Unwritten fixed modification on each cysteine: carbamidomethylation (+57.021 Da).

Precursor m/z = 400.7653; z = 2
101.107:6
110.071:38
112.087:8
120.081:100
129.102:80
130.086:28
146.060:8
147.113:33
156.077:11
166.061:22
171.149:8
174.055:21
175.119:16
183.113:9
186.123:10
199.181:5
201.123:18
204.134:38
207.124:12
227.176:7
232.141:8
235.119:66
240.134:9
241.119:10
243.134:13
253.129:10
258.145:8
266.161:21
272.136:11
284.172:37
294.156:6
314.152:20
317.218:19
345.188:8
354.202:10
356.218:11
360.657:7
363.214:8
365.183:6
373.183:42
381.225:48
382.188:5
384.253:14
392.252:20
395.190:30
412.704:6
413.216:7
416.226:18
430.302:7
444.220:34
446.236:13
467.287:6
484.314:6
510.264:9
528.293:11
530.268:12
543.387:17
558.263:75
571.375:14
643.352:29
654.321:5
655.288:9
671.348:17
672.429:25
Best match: KELLIGK (prob. 0.99)
Mods: none
Calculated mass: 799.5167 Da
Share of listed intensity explained: 27%
Bond coverage: 6 of 6
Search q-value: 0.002
Precursor neutral mass: 799.516 Da
Ion assignments: y(1)-H2O 129.10, y(2) 204.13, y(1) 147.11, y(1)-NH3 130.09, y(6) 672.43, prec-NH3^2+ 392.25, y(3) 317.22, y(5) 543.39, y(2)-H2O 186.12, b(3)-NH3 354.20, b(2)-NH3 241.12, b(2)-H2O 240.13, b(2) 258.15, y(4) 430.30, b(4)-NH3 467.29, b(4) 484.31, a(1) 101.11

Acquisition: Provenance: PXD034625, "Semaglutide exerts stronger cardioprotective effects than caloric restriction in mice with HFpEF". The sample comes from Mus musculus. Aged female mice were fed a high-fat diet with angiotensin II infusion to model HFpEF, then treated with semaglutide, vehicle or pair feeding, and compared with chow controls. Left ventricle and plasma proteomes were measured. Sample conditions: material: blood plasma. The proteins underwent trypsin digestion. Fragmentation | HCD.